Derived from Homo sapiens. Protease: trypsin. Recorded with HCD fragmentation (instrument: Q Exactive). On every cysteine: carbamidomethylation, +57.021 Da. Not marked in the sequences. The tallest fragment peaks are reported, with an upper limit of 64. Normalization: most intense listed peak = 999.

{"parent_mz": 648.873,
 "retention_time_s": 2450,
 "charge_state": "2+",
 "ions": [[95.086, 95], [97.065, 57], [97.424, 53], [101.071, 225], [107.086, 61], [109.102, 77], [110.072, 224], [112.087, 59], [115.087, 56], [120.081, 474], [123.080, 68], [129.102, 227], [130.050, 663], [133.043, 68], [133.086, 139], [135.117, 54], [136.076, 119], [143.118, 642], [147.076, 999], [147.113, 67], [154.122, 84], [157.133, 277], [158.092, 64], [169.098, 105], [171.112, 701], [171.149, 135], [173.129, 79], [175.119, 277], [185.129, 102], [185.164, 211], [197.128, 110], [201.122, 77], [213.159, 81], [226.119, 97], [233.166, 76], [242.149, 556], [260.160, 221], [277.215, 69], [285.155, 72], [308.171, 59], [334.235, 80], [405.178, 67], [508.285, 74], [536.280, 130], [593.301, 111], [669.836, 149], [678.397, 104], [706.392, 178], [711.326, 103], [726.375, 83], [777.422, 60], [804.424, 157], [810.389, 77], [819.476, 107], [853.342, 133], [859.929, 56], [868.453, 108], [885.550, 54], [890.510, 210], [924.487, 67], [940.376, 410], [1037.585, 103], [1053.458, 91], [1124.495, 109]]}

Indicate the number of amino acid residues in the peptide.
12 residues long.

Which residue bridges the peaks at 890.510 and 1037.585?
Gap: 147.075 | Match: phenylalanine (F) | Residue mass: 147.068

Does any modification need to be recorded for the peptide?
No, there is none to report.

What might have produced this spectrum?
GLDLHGLLAFIQ
Conf.: 0.99

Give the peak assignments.
101.07 [Imm-Q]; 110.07 [Imm-H]; 120.08 [Imm-F]; 130.05 [y_1-NH3]; 143.12 [a_2]; 147.08 [y_1]; 157.13 [internal-LA-CO]; 171.11 [b_2]; 185.13 [internal-LA]; 242.15 [y_2-H2O]; 260.16 [y_2]; 308.17 [internal-LHG]; 508.29 [a_5]; 536.28 [b_5]; 593.30 [b_6]; 706.39 [b_7]; 819.48 [b_8]; 890.51 [b_9]; 1037.59 [b_10]

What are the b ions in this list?
b2, b5, b6, b7, b8, b9 and b10.

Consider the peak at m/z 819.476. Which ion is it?
It is b_8 at m/z 819.476: the first 8 residues (GLDLHGLL), charge 1+.